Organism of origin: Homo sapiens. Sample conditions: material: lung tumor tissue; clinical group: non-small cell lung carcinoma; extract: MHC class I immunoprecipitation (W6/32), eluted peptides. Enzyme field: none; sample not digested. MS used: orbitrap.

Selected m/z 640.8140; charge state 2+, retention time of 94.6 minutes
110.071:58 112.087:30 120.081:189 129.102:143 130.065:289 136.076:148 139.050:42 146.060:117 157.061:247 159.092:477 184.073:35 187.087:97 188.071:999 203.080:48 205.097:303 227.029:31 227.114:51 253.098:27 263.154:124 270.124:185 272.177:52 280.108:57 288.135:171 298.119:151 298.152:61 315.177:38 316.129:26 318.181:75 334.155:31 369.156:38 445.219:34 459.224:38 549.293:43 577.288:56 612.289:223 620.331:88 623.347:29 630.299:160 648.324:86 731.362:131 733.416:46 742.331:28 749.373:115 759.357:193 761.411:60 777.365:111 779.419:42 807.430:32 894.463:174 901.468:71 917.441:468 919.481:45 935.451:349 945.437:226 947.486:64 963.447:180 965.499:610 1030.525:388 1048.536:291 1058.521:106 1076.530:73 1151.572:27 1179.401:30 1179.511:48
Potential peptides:
* EWASRFWLW	99%
Formula: C65H81N15O13 | Theoretical neutral mass: 1279.6138 Da | Explained intensity: 51% | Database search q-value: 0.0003 | Taxon: Homo sapiens | Precursor neutral mass: 1279.613 Da | Order taken from the database: none
What each peak is: 965.50 = y7, 159.09 = imm(W), 935.45 = a7, 205.10 = y1, 1048.54 = a8, 945.44 = b7-18, 612.29 = b5-18, 759.36 = b6-18, 120.08 = imm(F), 963.45 = b7, 894.46 = y6, 288.14 = a2, 630.30 = b5, 298.12 = b2-18, 749.37 = a6, 777.37 = b6, 1058.52 = b8-18, 187.09 = y1-18, 318.18 = y2, 1076.53 = b8, 947.49 = y7-18, 577.29 = int. SRFW, 315.18 = int. ASR, 369.16 = b3-18, 807.43 = y5, 334.16 = int. FW, 112.09 = imm(R-17), 1151.57 = y8, 316.13 = b2